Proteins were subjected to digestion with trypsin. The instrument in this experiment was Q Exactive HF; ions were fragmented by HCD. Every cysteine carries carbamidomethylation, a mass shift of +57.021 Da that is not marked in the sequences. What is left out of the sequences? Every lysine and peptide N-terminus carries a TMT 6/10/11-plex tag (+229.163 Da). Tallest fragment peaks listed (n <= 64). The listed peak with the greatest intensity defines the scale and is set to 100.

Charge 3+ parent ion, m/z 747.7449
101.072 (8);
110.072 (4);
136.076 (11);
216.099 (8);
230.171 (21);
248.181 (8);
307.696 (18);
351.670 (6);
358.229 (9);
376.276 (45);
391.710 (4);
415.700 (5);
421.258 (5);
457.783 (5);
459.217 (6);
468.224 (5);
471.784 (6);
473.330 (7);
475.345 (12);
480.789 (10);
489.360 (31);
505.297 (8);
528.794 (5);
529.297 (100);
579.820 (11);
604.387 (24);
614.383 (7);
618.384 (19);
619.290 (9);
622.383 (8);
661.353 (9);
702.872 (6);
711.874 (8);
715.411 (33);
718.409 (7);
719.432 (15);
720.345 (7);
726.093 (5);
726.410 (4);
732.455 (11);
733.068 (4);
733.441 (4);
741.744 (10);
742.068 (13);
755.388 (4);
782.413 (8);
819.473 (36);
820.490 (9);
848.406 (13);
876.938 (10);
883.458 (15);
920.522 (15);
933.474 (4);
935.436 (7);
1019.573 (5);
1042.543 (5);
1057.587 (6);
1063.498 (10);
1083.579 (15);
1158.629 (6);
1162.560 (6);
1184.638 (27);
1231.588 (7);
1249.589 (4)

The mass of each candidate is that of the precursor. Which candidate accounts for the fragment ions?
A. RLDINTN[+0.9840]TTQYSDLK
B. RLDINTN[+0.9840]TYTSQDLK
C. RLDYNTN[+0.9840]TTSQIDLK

B, peptide RLDINTN[+0.9840]TYTSQDLK. Matched b and y ions stand at 15 for A, 21 for B and 7 for C.

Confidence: 99%
Labelled peaks:
529.297,b7++
376.276,y1
819.473,y5
715.411,y4-NH3
489.360,y2
1184.638,y8
604.387,y3
230.171,intact tag
307.696,b3++
920.522,y6
1083.579,y7
742.068,parent-NH3+++
579.820,b8++
732.455,y4
136.076,imm(Y)
741.744,parent-H2O+++
876.938,b13++
661.353,b9++
711.874,b10++
216.099,NT internal
101.072,imm(Q)
614.383,b3
702.872,b10-H2O++
1057.587,b7
471.784,b6++
1158.629,b8
421.258,b5++
755.388,b11++
933.474,b14++